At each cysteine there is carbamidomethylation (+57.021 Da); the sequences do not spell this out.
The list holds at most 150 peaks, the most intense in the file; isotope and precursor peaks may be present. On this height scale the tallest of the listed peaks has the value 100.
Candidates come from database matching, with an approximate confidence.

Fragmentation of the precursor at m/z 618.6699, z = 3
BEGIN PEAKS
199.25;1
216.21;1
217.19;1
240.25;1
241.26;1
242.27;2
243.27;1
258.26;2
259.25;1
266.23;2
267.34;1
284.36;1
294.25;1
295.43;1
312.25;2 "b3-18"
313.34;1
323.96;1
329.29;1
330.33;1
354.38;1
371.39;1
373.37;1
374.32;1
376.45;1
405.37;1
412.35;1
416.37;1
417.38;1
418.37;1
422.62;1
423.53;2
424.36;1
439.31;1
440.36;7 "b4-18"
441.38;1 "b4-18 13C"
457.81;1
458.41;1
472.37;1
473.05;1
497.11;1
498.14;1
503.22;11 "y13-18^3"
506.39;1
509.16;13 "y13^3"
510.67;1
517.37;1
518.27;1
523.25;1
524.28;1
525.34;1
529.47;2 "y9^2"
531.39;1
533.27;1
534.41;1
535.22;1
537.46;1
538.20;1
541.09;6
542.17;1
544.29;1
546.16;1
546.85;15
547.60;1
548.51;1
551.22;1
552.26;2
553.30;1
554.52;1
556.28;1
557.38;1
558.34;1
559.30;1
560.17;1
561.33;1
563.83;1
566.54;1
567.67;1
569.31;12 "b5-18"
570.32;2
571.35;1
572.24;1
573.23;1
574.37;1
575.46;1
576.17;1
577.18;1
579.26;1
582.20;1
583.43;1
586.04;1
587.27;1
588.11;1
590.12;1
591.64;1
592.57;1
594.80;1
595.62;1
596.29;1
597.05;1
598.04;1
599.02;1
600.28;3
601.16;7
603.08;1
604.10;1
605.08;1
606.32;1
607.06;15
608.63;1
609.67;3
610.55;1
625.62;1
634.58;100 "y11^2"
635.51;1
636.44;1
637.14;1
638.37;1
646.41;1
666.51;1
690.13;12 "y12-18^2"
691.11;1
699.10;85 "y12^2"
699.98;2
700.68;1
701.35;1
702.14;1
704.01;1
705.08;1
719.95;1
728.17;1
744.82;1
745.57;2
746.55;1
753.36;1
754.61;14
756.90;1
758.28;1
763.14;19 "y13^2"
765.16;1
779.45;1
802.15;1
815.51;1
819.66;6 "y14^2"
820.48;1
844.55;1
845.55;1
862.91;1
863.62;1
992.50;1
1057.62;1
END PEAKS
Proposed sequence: ESLQEPINVVVDEVKR
Confidence in the match: very high
PTMs: none
Elemental formula: C80H136N22O28
Calculated monoisotopic mass: 1852.9894 Da
Bonds covered: 5 of 15
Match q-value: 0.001
Protein: Cell shape-determining protein MreB (mreB, O51657)
Protein positions: 256-271
Measured neutral mass: 1852.988 Da

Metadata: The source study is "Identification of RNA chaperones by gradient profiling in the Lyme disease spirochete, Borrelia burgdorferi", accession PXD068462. The origin of the sample is Borreliella burgdorferi. Recorded for this sample: run type: fraction series; strain: B31-5A4; material: cell lysate; medium: BSK-II medium; extract: glycerol gradient 10-40% fraction; fraction: fraction 7. Digestion protease: trypsin. Run on LTQ Orbitrap Velos, fragmented with CID. Low-resolution MS/MS; allow 0.5 m/z on fragment masses.